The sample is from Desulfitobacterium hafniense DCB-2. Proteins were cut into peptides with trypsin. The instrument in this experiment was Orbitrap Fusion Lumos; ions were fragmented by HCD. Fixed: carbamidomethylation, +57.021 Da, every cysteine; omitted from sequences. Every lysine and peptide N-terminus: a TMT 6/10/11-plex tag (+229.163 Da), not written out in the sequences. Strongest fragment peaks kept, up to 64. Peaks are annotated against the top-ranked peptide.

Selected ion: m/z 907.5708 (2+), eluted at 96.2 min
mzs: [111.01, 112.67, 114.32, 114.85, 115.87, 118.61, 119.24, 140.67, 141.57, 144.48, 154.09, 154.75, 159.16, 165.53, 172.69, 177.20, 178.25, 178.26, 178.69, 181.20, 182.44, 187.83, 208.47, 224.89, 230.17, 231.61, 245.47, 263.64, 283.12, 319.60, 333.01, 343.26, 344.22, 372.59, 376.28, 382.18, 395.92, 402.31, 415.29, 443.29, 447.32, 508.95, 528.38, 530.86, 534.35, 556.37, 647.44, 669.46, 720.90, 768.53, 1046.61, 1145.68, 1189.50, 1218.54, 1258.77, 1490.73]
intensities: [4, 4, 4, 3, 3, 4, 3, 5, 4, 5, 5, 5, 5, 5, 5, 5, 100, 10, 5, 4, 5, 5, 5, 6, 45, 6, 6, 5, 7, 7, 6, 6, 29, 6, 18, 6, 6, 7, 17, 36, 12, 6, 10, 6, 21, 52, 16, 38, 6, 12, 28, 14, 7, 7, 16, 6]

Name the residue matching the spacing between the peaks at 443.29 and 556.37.
Observed difference: 113.08. Matching residue: leucine or isoleucine (L/I). Residue mass: 113.08.

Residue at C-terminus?
K = lysine.

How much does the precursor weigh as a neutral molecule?
Mass (neutral) 1813.127 Da, computed as (m/z − 1.00728) × 2.

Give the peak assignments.
230.17	cleaved tag
344.22	b1+
376.28	y1+
415.29	a2+
443.29	b2+
447.32	y2+
528.38	a3+
534.35	y3+
556.37	b3+
647.44	y4+
669.46	b4+
768.53	b5+
1046.61	y9+
1145.68	y10+
1258.77	y11+

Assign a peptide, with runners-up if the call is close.
NVIIVGGEGVISAK (prob. 99%)

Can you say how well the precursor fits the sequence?
That is an error of +10.6 ppm, since the calculated m/z is 907.5612.

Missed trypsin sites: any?
None present.